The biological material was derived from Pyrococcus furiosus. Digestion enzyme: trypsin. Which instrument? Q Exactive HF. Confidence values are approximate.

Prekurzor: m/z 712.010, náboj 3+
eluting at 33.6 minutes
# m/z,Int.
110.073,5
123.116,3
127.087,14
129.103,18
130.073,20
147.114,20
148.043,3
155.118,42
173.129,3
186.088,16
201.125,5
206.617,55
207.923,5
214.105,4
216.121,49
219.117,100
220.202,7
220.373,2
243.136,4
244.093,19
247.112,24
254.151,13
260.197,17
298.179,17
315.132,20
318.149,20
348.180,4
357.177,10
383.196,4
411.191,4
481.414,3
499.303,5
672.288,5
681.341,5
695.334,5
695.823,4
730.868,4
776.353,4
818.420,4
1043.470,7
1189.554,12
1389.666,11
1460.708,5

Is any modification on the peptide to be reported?
Yes. To be listed: oxidation on M1.

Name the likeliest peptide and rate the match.
M[+15.9949]VANELASIEQNHYEEIK (confidence 99%)

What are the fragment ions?
y1 = 147.11; y2 = 260.20; y5 = 681.34; y9 = 1189.55; y11 = 1389.67; y11(2+) = 695.33; y12 = 1460.71; b2 = 247.11; b3 = 318.15; y1-18 = 129.10; y8-17 = 1043.47; b3-64 = 254.15; a2 = 219.12; internal-ANE = 315.13; internal-NEL = 357.18; imm. H = 110.07

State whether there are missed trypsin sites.
No.

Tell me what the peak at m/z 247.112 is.
The peak at m/z 247.112 belongs to b2, i.e. the first 2 residues (MV), charge 1+.

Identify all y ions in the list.
y1, y2, y5, y9, y11 and y12.